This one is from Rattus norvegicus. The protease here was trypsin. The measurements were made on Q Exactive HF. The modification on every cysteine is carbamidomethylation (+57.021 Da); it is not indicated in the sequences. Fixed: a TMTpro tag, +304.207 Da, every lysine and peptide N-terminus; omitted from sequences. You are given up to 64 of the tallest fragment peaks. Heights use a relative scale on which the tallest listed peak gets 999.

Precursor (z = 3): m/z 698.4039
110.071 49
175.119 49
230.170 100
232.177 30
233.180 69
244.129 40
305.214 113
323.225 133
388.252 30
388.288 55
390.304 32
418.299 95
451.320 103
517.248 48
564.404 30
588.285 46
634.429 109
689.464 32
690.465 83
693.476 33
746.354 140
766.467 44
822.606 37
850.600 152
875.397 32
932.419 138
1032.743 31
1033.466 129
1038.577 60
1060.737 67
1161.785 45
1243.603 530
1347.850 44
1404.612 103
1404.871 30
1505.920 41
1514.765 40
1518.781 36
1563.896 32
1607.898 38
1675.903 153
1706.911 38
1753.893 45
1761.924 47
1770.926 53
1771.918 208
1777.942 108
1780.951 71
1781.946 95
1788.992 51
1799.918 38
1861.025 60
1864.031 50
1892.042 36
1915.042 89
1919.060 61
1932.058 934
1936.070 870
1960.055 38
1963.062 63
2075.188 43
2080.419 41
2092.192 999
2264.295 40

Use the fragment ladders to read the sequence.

From precursor m/z 698.4039 and charge 3+, the neutral mass comes to 2092.190 Da.

y ladder, starting at 19.018 for water plus a proton, read from the C-terminus:
y1 175.119: +156.101 = R
y? 517.248: +342.129 = unidentified residues
y? 588.285: +71.037 = A
y? 746.354: +158.069 = a gap that may be A + S, or G + T (this step gives no order)
y? 875.397: +129.043 = E
y? 932.419: +57.022 = G
y? 1033.466: +101.047 = T
y? 1243.603: +210.137 = a gap that may be L/I + P (this step gives no order)
y? 1675.903: +432.300 = K(+304.21)
Last y ion to whole peptide (MH+): 417.29 = L/I with the terminal +304.21

We read the b series from the N-terminus, starting from a proton (1.007):
b1 418.299: +417.292 = L/I with the terminal +304.21
b2 850.600: +432.301 = K(+304.21)
b4 1060.737: +210.137 = a gap that may be L/I + P (this step gives no order)
b5 1161.785: +101.048 = T
b? 1347.850: +186.065 = a gap that may be W, or A + D, or E + G (this step gives no order)
b? 1404.871: +57.021 = G
b? 1505.920: +101.049 = T

Combined: LK[210.137 Da]TGEGTA[342.129 Da]R. These steps give only the mass of each gap. Any L could be I.

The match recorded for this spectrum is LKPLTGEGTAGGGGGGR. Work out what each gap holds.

PL weighs 210.137, for the gap of 210.137.
GGGGGG weighs 342.129, for the gap of 342.129.
Total: 2092.189 Da calculated, 2092.190 Da from the precursor.

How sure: near certain
Assignments: 175.119 y1, 305.214 cleaved tag, 390.304 a1, 418.299 b1, 517.248 y7, 588.285 y8, 746.354 y10, 822.606 a2, 850.600 b2, 875.397 y11, 932.419 y12, 1032.743 a4, 1033.466 y13, 1060.737 b4, 1161.785 b5, 1243.603 y15, 1347.850 b7, 1404.871 b8, 1505.920 b9, 1675.903 y16